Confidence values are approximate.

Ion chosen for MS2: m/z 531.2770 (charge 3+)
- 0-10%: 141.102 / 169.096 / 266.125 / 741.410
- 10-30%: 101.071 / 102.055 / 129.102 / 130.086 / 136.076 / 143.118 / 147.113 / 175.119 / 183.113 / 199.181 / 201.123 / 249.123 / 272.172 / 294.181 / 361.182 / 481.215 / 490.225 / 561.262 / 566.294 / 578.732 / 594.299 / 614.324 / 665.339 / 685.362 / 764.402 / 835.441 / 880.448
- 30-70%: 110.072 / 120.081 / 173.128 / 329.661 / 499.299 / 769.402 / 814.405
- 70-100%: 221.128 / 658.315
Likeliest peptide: SQHQLAVAVPAEGER (almost certain, 99%)
Mods: none | Error: -1.4 ppm | Explained intensity: 38% | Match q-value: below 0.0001 | Neutral mass: 1590.809 Da | Order not shown by the fragments: S1-Q4, G13-E14
Peak identities: 101.071 is Imm-Q, 102.055 is Imm-E, 110.072 is Imm-H, 175.119 is y1, 329.661 is y6 2+, 361.182 is y3, 481.215 is b4, 490.225 is y4, 561.262 is y5, 594.299 is b5, 658.315 is y6, 665.339 is b6, 764.402 is b7, 835.441 is b8

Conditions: The sample was taken from Drosophila melanogaster. Peptides were produced with trypsin as the protease. The peptide ions were fragmented by HCD; the mass spectrometer was Q Exactive.